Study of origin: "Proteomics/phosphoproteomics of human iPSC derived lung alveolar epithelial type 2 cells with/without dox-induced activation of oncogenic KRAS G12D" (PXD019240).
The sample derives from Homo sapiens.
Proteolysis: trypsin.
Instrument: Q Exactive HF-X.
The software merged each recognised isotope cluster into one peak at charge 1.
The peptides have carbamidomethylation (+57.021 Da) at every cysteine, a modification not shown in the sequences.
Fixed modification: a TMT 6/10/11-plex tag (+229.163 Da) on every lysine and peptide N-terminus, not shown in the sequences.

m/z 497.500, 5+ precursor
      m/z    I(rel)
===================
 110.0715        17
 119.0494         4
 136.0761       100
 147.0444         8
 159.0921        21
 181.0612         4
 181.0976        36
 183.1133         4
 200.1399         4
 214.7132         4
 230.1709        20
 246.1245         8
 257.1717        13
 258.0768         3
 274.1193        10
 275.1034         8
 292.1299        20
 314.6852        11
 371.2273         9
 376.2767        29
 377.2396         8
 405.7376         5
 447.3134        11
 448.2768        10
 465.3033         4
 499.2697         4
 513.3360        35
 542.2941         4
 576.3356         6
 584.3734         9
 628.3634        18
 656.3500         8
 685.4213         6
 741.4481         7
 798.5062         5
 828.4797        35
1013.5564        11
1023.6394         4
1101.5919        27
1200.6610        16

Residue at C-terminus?
Lysine (K)

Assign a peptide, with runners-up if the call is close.
FAQSTNLKSHILTHAK - confident, 99%

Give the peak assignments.
Imm-H: 110.0715
cleaved tag: 230.1709
y1: 376.2767
b1: 377.2396
y2: 447.3134
b2: 448.2768
b3: 576.3356
y3: 584.3734
y4: 685.4213
y5: 798.5062

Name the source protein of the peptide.
Transcriptional repressor protein YY1 (YY1, P25490), residues 394 to 409.

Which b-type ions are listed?
b1, b2 and b3.